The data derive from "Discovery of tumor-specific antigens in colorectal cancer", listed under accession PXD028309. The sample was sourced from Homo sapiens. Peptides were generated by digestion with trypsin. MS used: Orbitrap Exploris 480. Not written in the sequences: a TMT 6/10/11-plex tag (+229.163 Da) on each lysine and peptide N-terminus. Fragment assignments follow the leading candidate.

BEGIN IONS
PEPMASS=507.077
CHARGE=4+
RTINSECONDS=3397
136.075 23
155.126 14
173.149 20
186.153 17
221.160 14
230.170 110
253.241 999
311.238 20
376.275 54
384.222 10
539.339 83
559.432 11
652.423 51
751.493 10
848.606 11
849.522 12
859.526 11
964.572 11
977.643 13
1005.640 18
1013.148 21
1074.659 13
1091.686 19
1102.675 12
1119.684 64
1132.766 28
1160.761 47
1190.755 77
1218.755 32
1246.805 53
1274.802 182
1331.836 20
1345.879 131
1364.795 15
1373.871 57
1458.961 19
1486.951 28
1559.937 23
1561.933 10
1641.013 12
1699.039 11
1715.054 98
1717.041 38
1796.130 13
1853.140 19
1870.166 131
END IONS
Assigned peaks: 136.075 -> imm(Y), 230.170 -> cleaved tag, 376.275 -> y1+, 539.339 -> y2+, 559.432 -> a1+, 652.423 -> y3+, 751.493 -> y4+, 1013.148 -> p++, 1132.766 -> a4+, 1160.761 -> b4+, 1246.805 -> a5+, 1274.802 -> b5+, 1345.879 -> a6+, 1373.871 -> b6+, 1458.961 -> a7+, 1486.951 -> b7+
Candidates: {"KSKENVLYK": 0.99}
PTMs: only the fixed ones
Matched intensity: 34%
Bond coverage: 5 of 8
Protein's organism: Homo sapiens
Precursor neutral mass: 2024.279 Da
Residues the ladder does not order: K1-E4